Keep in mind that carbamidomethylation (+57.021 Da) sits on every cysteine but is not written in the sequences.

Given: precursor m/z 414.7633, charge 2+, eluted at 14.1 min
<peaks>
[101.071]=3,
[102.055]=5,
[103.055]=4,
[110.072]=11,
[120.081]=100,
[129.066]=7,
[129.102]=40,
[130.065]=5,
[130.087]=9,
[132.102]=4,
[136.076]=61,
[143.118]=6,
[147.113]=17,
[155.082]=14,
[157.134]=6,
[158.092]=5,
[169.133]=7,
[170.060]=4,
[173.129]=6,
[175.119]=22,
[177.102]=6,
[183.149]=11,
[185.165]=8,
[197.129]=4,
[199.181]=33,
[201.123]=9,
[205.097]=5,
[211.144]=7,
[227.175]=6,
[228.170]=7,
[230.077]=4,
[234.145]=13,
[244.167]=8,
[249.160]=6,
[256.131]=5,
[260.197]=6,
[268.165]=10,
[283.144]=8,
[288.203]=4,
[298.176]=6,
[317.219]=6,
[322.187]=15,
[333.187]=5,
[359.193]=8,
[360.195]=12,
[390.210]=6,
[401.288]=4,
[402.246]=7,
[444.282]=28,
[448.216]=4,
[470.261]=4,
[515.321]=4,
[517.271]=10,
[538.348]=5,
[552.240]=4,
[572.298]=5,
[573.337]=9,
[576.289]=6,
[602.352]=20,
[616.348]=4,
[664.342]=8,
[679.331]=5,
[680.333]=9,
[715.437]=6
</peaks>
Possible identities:
#1 LLSAPLSK: high, 99%
Mods: none
Precursor mass error: +0.5 ppm
Backbone bonds with an ion: 6 of 7
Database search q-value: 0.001
Neutral mass: 827.512 Da
Specificity: one end was not made by the enzyme
Identified fragments:
129.102 y1-H2O
130.087 y1-NH3
147.113 y1
199.181 a2
227.175 b2
234.145 y2
249.160 y5-H2O++
256.131 internal SAP
298.176 internal PLS
444.282 y4
515.321 y5
602.352 y6
715.437 y7

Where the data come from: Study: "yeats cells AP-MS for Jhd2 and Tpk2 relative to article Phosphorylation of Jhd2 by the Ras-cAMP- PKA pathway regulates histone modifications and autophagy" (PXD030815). This sample is of Saccharomyces cerevisiae origin. Experimental condition: material: affinity-purified protein complexes from cell lysate; medium: YPD rich medium; time: grown to OD600 1.0; extract: anti-FLAG or IgG bead affinity purification, on-bead trypsin digest. enzyme=trypsin. Instrument: Q Exactive HF, HCD.